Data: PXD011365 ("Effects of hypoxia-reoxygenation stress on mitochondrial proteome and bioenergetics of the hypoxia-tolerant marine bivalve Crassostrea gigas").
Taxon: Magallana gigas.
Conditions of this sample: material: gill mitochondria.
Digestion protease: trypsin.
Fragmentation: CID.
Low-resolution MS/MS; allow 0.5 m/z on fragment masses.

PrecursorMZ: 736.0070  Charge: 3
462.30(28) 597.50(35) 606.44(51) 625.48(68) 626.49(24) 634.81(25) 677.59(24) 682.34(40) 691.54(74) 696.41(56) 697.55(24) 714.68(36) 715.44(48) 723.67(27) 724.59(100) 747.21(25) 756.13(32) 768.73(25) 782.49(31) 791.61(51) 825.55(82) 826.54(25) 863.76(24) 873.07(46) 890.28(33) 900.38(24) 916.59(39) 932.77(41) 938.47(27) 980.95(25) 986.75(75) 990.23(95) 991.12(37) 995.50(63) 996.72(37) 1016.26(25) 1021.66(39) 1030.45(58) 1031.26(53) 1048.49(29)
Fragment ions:
- y4, 462.30
- y5, 625.48
- y6, 696.41
- y7, 825.55
- y8, 938.47
- y9, 995.50
- y16²⁺, 900.38
- y18²⁺, 986.75
- b10, 1048.49
- b11²⁺, 606.44
- b12²⁺, 634.81
- b13²⁺, 691.54
- b14²⁺, 756.13
- b15²⁺, 791.61
- b16²⁺, 873.07
- b17²⁺, 916.59
- b18²⁺, 980.95
- b19²⁺ or y19²⁺, 1030.45
- y5+i, 626.49
- y6+i, 697.55
- y7+i, 826.54
Candidate: M[Oxidation]SGN[Deamidated]GRELGEYGLEAYSEVK
Chance of being right: 95%
Modified residues: oxidation on M1 and deamidation on N4
Chemical formula: C93H144N24O36S
Calculated monoisotopic mass: 2204.9896 Da
Intensity explained: 54%
Bonds covered: 11 of 19
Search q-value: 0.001
Precursor neutral mass: 2204.999 Da